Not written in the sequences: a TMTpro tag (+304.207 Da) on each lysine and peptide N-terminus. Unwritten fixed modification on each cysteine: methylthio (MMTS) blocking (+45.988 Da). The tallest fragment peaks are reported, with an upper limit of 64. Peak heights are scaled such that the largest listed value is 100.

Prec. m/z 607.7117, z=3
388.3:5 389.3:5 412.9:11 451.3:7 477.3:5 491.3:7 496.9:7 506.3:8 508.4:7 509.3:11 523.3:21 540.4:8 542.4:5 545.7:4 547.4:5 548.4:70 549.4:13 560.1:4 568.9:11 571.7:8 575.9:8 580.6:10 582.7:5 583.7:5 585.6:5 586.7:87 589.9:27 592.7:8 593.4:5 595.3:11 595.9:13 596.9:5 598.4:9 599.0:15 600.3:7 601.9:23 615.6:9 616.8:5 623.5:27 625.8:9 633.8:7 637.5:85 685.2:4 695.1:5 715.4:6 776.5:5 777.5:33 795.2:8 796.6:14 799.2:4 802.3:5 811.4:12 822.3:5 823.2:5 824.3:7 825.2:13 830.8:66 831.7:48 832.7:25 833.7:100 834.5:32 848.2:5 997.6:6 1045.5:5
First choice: SKPASGHPK
Assignment confidence: 99%
Modified residues: only the fixed ones | Calculated mass: 1820.1090 Da | Matched intensity: 26% | Backbone bonds with an ion: 7 of 8 | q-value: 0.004 | From protein: Melatonin-related receptor (GPR50, Q13585) | Protein positions: 425-433
Fragment matches: 451.3 -> y1 | 548.4 -> y2 | 997.6 -> y7 | 715.4 -> y8²⁺ | 412.9 -> b2²⁺ | 496.9 -> b4²⁺ | 540.4 -> b5²⁺ | 568.9 -> b6²⁺ | 637.5 -> b7²⁺ | 796.6 -> a2 | 601.9 -> parent-H2O³⁺ | 549.4 -> y2 M+1

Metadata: Source species: Homo sapiens. Conditions of this sample: strain: neuroblastoma cell line expressing inducible ALK-BirA*; material: cells; extract: streptavidin pull-down of biotinylated proteins. The enzyme used for digestion was trypsin. Spectra were recorded on Orbitrap Fusion Lumos using CID fragmentation. Fragment masses are of low resolution, good to about 0.5 m/z.